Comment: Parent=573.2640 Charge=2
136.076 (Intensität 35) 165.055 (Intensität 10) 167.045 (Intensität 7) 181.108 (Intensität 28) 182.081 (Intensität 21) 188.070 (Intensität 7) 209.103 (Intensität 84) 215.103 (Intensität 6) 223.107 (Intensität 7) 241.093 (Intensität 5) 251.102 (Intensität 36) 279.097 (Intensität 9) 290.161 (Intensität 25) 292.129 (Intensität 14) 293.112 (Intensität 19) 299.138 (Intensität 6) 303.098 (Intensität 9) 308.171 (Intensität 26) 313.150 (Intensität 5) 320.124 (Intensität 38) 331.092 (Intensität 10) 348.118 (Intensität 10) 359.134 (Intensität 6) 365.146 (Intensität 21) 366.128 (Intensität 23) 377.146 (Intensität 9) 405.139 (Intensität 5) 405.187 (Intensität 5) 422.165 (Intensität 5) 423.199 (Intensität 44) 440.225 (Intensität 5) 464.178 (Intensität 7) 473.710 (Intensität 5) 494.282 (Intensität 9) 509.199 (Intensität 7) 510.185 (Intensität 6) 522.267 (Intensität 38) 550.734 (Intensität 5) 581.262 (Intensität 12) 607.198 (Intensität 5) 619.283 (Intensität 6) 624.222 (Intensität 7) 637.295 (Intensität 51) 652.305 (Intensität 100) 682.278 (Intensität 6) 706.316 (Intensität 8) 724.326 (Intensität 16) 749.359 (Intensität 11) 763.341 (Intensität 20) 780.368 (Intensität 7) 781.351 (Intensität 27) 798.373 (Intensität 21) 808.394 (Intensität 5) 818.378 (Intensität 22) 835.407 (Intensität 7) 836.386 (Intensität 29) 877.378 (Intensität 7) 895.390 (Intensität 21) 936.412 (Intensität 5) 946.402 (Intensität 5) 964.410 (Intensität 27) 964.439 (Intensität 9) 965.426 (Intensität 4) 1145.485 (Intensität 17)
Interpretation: APRDPDPSQY - 0.90
Mods: none
Monoisotopic mass: 1144.5149 Da
Error: -1.3 ppm
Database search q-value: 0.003
Source protein: Testis-specific Y-encoded-like protein 5 (TSPYL5, Q86VY4)
Residues: 32-41
Organism: Homo sapiens
Measured neutral mass: 1144.513 Da
Ion assignments: 136.076: Y immonium; 182.081: y_1; 292.129: y_2-H2O; 293.112: y_2-NH3; 308.171: b_3-NH3; 313.150: internal PSQ; 423.199: b_4-NH3; 440.225: b_4; 652.305: b_6; 749.359: b_7; 808.394: a_8; 818.378: b_8-H2O; 836.386: b_8; 964.439: b_9

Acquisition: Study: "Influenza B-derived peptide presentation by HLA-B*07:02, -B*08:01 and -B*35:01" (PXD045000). The sample comes from Homo sapiens. Experimental condition: strain: C1R.B*35:01; material: B-lymphoblastoid cells; genotype: transfected with HLA-B*35:01; treatment: uninfected; extract: HLA class I peptides immunopurified with W6/32 antibody; fraction: pool 7. Measurement was carried out with no protease digestion. Acquisition instrument: Q Exactive.